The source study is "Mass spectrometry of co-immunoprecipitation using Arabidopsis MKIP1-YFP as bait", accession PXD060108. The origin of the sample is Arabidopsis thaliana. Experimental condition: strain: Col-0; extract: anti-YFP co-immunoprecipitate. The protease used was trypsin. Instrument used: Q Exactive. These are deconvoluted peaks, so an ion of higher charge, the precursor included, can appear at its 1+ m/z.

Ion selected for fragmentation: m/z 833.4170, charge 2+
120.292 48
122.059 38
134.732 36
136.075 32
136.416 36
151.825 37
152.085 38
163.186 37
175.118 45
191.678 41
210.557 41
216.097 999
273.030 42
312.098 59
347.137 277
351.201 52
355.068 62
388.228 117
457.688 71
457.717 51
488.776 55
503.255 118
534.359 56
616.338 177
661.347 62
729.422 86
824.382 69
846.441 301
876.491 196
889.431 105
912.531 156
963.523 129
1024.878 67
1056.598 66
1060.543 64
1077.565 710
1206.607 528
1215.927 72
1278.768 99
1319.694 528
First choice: SQMLENSFLIDNVR (confidence 0.99)
Modified residues: none
Error: +0.1 ppm
Backbone bonds with an ion: 11 of 13
Taxon: Arabidopsis thaliana
Measured neutral mass: 1664.819 Da
Residues the ladder does not order: S1-Q2, N12-V13
Peak annotations: 216.10 [b2+], 1077.57 [y9+], 1319.69 [y11+], 1206.61 [y10+], 347.14 [b3+], 876.49 [y7+], 616.34 [y5+], 963.52 [y8+], 503.26 [y4+], 388.23 [y3+], 729.42 [y6+], 1060.54 [y9-NH3+], 175.12 [y1+]